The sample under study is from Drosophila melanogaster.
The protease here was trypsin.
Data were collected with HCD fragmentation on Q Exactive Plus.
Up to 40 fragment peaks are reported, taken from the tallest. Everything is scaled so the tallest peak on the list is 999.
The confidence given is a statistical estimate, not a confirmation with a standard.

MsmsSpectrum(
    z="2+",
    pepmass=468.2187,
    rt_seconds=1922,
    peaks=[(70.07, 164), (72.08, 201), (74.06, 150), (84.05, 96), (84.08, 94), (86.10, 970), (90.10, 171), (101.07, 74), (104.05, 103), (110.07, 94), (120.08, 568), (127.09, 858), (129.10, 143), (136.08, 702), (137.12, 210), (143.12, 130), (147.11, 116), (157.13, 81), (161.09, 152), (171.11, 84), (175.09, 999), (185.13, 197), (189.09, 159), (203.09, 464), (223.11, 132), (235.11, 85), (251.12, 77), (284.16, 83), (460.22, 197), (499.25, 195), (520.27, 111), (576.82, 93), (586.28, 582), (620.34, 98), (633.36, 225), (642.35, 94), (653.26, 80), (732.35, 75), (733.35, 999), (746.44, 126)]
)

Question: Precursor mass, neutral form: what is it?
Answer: That works out to 934.423 Da: (m/z − 1.00728) × 2.

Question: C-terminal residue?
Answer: Arginine [R].

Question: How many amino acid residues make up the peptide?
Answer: Number of residues: 8.

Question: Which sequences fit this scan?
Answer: AMFSNAER[+10.0083] [0.99]

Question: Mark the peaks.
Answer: imm. E-H2O at 84.05, imm. M at 104.05, imm. F at 120.08, a2 at 175.09, y1 at 185.13, b2 at 203.09, internal-FS at 235.11, y4 at 499.25, y5 at 586.28, y6 at 733.35